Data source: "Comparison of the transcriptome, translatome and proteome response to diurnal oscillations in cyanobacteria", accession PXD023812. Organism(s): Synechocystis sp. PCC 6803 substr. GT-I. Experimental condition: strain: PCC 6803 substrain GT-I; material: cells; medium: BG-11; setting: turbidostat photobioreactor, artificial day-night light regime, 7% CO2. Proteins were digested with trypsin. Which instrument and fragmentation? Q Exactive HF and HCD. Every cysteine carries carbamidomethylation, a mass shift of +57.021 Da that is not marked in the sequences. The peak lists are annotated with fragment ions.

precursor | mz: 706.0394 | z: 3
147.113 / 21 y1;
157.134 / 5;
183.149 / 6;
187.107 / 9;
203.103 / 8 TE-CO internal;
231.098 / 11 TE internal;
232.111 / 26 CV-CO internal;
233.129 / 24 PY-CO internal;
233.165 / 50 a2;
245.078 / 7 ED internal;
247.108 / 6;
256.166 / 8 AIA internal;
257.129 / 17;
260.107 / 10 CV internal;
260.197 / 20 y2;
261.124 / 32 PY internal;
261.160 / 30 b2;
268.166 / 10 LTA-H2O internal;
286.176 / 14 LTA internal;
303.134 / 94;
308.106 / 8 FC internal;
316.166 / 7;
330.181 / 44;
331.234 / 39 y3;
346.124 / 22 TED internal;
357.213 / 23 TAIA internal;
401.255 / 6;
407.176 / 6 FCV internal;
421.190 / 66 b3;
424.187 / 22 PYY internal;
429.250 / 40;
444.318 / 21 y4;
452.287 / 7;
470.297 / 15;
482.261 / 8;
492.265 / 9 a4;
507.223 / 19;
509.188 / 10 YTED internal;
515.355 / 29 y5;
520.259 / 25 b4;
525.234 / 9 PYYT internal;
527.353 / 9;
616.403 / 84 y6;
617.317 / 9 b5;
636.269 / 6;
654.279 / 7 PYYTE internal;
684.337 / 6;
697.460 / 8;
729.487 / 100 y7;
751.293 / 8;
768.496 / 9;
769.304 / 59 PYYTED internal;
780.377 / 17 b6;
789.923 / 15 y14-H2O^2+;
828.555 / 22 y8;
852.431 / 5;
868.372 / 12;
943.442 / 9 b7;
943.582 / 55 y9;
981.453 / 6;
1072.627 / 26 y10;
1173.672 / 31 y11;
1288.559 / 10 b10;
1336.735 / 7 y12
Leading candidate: IFCVPYYTEDVLTAIAIK, high
Mass error: +0.1 ppm
Protein: Slr0907 protein (slr0907, Q55374)
Residues: 479-496
Taxon: Synechocystis sp.
Neutral mass: 2115.096 Da